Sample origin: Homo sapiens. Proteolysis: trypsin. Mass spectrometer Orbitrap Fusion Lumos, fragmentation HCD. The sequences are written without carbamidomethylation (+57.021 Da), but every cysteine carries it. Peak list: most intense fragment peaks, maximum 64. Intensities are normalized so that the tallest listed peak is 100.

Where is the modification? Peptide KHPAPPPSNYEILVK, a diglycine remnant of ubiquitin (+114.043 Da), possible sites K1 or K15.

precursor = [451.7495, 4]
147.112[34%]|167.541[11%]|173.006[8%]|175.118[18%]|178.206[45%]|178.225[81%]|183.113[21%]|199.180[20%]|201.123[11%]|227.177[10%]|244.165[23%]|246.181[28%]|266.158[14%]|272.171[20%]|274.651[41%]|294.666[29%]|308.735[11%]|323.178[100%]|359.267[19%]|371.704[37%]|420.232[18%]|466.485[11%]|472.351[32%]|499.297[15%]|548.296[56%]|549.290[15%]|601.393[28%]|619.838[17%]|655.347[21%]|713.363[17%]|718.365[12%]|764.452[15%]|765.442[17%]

K1 accounts for b4++ at 274.651, b5++ at 323.178 and b4 at 548.296, which K15 cannot do. K(+114.04)HPAPPPSNYEILVK, with K1 as the site.

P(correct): 99%
Annotated peaks: 147.112 [y1] | 199.180 [internal IL-CO] | 227.177 [internal IL] | 246.181 [y2] | 274.651 [b4++] | 323.178 [b5++] | 359.267 [y3] | 371.704 [b6++] | 420.232 [b7++] | 472.351 [y4] | 548.296 [b4] | 601.393 [y5] | 619.838 [y11-H2O++] | 764.452 [y6]